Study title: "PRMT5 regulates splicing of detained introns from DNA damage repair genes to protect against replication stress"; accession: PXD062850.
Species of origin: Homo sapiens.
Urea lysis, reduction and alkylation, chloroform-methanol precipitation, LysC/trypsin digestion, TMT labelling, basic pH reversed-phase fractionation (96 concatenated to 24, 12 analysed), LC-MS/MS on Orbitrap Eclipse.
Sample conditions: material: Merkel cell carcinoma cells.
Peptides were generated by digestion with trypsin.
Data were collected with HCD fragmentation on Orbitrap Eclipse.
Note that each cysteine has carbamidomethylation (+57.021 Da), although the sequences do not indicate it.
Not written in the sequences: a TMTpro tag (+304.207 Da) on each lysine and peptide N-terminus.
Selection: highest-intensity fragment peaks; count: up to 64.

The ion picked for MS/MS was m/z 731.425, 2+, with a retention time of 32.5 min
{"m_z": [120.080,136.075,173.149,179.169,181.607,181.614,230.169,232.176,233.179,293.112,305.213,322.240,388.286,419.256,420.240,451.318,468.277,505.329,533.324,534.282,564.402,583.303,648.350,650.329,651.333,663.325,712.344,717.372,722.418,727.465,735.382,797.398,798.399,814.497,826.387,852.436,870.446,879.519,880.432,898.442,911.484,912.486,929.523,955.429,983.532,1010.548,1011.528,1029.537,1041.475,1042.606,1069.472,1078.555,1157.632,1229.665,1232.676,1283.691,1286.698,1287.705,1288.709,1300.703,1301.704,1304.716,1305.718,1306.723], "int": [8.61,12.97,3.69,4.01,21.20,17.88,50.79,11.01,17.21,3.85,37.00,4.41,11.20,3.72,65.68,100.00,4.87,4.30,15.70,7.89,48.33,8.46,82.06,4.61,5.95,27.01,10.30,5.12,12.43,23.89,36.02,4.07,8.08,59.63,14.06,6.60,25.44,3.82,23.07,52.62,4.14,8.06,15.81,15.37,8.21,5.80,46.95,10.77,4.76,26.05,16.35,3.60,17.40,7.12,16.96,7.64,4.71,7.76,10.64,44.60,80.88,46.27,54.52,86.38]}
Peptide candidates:
1. DLDSYLK, probability 99%
Modified residues: only the fixed ones; Theoretical neutral mass: 1460.8372 Da; Share of listed intensity explained: 49%; Bonds covered: 6 of 6; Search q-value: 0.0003; Protein match: CCR4-NOT transcription complex subunit 1 (CNOT1, A5YKK6); Taxon: Homo sapiens; Measured neutral mass: 1460.835 Da
Fragment assignments: [(136.075, "imm(Y)"), (305.213, "cleaved tag"), (420.240, "b1+"), (451.318, "y1+"), (505.329, "a2+"), (533.324, "b2+"), (564.402, "y2+"), (648.350, "b3+"), (717.372, "b4-H2O+"), (722.418, "prec-H2O++"), (727.465, "y3+"), (735.382, "b4+"), (814.497, "y4+"), (870.446, "a5+"), (880.432, "b5-H2O+"), (898.442, "b5+"), (929.523, "y5+"), (983.532, "a6+"), (1011.528, "b6+"), (1042.606, "y6+")]